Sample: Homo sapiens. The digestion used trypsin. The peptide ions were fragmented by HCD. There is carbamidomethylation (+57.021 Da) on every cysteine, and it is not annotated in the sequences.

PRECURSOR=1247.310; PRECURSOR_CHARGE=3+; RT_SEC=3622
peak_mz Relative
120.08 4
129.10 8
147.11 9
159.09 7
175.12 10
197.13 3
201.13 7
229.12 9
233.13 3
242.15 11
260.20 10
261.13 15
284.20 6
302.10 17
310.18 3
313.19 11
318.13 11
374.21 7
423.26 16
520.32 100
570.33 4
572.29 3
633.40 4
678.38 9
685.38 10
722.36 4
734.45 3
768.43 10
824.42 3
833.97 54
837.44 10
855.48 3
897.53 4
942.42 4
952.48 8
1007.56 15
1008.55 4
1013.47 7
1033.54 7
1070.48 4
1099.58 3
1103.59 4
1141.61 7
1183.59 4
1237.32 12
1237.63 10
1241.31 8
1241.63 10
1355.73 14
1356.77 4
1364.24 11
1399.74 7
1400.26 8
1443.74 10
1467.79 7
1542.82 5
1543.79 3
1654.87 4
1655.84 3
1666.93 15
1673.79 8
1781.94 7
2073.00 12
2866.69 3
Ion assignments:
y1 +R	175.12
y7	837.44
y9 +GI	1007.56
y12 +GYK	1355.73
y12²⁺	678.38
y15 +PTI	1666.93
y15²⁺	833.97
y16 +D	1781.94
y19²⁺ +ANV	1033.54
y27²⁺	1467.79
y31²⁺	1654.87
b2 +MW	318.13
b8	942.42
b9 +A	1013.47
b10 +G	1070.48
b13 +LFL	1443.74
b13²⁺	722.36
b15 +VM	1673.79
b19	2073.00
b15-H2O	1655.84
b22-H2O²⁺	1183.59
parent-NH3³⁺	1241.31
int(AGL)	242.15
imm. F	120.08
imm. W	159.09
Peptide call: MWISSAEHAGLFLVMANVDPTIGYKGITSFLVDR via the M+1 peak (confidence 0.90)
Modified residues: none; Share of listed intensity explained: 40%; Backbone bonds with an ion: 14 of 33; Protein's organism: Homo sapiens; Observed mass: 3738.908 Da (M+1 peak); Stretches of unproven order: M1-W2, S4-E7, L11-L13, V14-M15, A16-V18, P20-I22, G23-K25, G26-I27, T28-D33